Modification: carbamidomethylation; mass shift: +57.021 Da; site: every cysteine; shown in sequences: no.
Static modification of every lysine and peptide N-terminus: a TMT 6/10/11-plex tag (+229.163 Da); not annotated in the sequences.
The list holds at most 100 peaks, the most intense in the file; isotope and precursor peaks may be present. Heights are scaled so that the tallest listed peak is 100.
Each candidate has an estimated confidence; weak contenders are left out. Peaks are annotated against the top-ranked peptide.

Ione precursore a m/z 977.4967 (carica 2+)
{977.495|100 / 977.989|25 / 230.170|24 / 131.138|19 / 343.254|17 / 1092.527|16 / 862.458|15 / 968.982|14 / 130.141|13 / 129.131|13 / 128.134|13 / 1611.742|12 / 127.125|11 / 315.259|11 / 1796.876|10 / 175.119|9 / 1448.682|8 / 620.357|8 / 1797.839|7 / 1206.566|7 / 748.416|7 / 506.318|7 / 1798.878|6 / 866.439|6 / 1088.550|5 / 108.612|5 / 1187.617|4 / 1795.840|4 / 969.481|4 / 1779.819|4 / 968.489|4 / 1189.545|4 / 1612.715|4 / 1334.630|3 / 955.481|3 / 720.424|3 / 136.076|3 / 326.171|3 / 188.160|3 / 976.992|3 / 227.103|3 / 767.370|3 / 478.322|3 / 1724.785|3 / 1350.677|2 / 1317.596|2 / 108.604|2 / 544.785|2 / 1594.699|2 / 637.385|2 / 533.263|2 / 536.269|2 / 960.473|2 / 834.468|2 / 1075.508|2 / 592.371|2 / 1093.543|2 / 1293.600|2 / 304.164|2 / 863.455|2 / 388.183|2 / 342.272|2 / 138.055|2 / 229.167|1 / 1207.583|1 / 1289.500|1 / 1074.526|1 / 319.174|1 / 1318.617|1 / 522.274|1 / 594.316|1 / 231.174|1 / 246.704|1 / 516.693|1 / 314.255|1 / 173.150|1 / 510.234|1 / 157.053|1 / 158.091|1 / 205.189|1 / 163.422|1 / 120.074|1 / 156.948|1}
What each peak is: 127.125: tag reporter | 128.134: tag reporter | 129.131: tag reporter | 130.141: tag reporter | 131.138: tag reporter | 136.076: immonium Y | 158.091: y_1-NH3 | 175.119: y_1 | 227.103: int. PE | 230.170: whole tag | 231.174: whole tag isotope | 304.164: y_2 | 315.259: a_1 | 326.171: int. PEV | 343.254: b_1 | 388.183: y_3-NH3 | 478.322: a_2 | 506.318: b_2 | 533.263: y_4 | 592.371: a_3 | 620.357: b_3 | 720.424: a_4 | 748.416: b_4 | 767.370: y_6 | 834.468: a_5 | 862.458: b_5 | 863.455: b_5 isotope | 866.439: y_7 | 968.489: prec-H2O 2+ | 968.982: prec-NH3 2+ | 969.481: prec-NH3 2+ isotope | 977.495: prec 2+ | 977.989: prec 2+ isotope | 1074.526: y_9-H2O | 1075.508: y_9-NH3 | 1088.550: b_7 | 1092.527: y_9 | 1187.617: b_8 | 1189.545: y_10-NH3 | 1206.566: y_10 | 1317.596: y_11-NH3 | 1334.630: y_11 | 1350.677: b_9 | 1448.682: y_12 | 1594.699: y_13-NH3 | 1611.742: y_13
Proposed peptides:
1) IYNQNPEVYAQTER (confidence 0.99)
Modified residues: only the fixed ones; Monoisotopic mass: 1952.9795 Da; Error: -0.3 ppm; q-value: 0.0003; Source protein: Xylulose kinase (XYLB, A0A8V1A9R9); Organism: Gallus gallus; Neutral mass: 1952.979 Da

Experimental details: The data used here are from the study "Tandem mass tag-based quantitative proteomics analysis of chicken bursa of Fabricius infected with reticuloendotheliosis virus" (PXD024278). Taxonomy: Gallus gallus. Sample details: strain: specific-pathogen-free chicken; material: bursa of Fabricius; fraction: 8. Enzyme used for proteolysis: trypsin. Instrument = Q Exactive Plus; fragmentation = HCD.